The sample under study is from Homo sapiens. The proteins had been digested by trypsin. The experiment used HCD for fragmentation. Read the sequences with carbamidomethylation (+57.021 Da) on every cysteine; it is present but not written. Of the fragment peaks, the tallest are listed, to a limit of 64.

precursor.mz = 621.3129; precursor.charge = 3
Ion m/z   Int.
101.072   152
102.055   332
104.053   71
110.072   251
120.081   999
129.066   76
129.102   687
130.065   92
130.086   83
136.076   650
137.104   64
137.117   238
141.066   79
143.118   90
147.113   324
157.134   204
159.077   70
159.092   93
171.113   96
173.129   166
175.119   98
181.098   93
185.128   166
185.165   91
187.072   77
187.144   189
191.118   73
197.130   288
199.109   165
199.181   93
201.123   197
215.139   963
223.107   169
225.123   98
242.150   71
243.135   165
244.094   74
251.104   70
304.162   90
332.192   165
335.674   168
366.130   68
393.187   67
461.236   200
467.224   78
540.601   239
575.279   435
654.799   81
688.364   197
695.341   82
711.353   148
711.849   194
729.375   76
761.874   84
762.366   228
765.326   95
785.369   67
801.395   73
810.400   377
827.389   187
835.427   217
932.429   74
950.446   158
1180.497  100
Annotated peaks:
- 147.11: y1 +K
- 332.19: y3 +GQ
- 461.24: y4 +E
- 575.28: y5 +N
- 688.36: y6 +I
- 835.43: y7 +F
- 711.35: y12²⁺
- 761.87: y13²⁺ +T
- 810.40: y14²⁺ +P
- 540.60: y14³⁺
- 243.14: b2 +EL
- 129.10: y1-H2O
- 130.09: y1-NH3
- 467.22: y8-NH3²⁺
- 801.40: y14-H2O²⁺
- 225.12: b2-H2O
- 785.37: b14-H2O²⁺
- 102.06: a1
- 215.14: a2
- 159.08: internal EG-CO
- 171.11: internal PT-CO
- 181.10: internal PT-H2O
- 187.07: internal EG
- 199.11: internal PT
- 244.09: internal NE
- 101.07: immonium Q
- 120.08: immonium F
- 711.85: y12²⁺ 13C
Peptide: ELPTLKDN(+0.98)DFINEGQK (99%)
PTMs: deamidation on N8
Calculated monoisotopic mass: 1860.9105 Da
Mass error: +3.4 ppm
Matched intensity: 58%
Protein's organism: Homo sapiens